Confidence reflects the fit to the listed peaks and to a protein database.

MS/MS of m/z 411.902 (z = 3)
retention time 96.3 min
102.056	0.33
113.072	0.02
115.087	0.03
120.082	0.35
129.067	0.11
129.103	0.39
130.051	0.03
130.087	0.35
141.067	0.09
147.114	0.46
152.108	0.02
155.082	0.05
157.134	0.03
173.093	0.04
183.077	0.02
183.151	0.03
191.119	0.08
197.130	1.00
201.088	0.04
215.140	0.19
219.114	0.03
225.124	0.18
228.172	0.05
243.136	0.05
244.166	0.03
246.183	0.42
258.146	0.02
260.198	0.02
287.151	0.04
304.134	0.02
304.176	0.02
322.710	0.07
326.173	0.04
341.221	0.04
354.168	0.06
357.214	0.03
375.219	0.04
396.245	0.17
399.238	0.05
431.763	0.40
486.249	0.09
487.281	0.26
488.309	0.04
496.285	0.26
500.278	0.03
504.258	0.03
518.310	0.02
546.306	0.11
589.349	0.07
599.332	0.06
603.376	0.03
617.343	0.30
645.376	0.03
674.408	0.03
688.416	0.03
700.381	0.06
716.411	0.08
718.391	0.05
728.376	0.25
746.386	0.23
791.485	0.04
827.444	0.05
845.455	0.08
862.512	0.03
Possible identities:
  ELEAFRLEVK - 99%
Formula: C56H92N14O17
Intensity explained: 68%
Backbone bonds with an ion: 7 of 9
Species: Homo sapiens
Residues whose order the peaks leave open: E1-L2, L7-E8
Peaks accounted for: a1+ 102.056; Imm-F 120.082; y1-H2O+ 129.103; y1-NH3+ 130.087; y1+ 147.114; int. EA-CO 173.093; int. EA-H2O 183.077; int. AF-CO 191.119; int. EA 201.088; a2+ 215.140; int. AF 219.114; b2-H2O+ 225.124; y2-H2O+ 228.172; b2+ 243.136; y2+ 246.183; int. FR 304.176; y5++ 322.710; b3-H2O+ 354.168; y3-H2O+ 357.214; int. AFR 375.219; y6++ 396.245; int. RLE 399.238; y7++ 431.763; b8-NH3++ 486.249; y8-H2O++ 487.281; y4+ 488.309; y8++ 496.285; int. EAFR 504.258; int. FRLE 546.306; a6+ 718.391; b6-H2O+ 728.376; b6+ 746.386; y6+ 791.485; y7+ 862.512

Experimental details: The biological material was derived from Homo sapiens. Sample details: method: Q Exactive, LC-MS/MS. Enzyme: trypsin. The fragmentation method was HCD.